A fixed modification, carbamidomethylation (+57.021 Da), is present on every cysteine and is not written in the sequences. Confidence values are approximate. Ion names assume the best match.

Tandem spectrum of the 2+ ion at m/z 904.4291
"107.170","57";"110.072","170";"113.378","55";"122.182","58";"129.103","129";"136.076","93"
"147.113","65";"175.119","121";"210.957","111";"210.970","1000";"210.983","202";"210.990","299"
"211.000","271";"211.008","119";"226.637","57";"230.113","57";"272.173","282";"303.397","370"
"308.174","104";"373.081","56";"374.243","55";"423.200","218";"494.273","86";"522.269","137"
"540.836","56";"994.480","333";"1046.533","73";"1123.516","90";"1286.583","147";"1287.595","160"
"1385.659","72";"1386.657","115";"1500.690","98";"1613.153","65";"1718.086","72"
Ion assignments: y1 175.119, y8 994.480, y9 1123.516, y10 1286.583, y11 1385.659, y12 1500.690, b3 308.174, b4 423.200, b5 522.269, a5 494.273, imm H 110.072, imm Y 136.076, y10 iso1 1287.595, y11 iso1 1386.657
Best candidate: VAHDVYEPGQLCYTR
Assignment confidence: 0.90
Modifications: only the fixed ones | Explained intensity: 36% | Precursor neutral mass: 1806.844 Da | Order taken from the database: V1-H3, P8-T14

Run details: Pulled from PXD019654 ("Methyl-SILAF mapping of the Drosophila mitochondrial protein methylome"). Organism(s): Drosophila melanogaster. Proteolysis was carried out with trypsin. Which fragmentation method? HCD.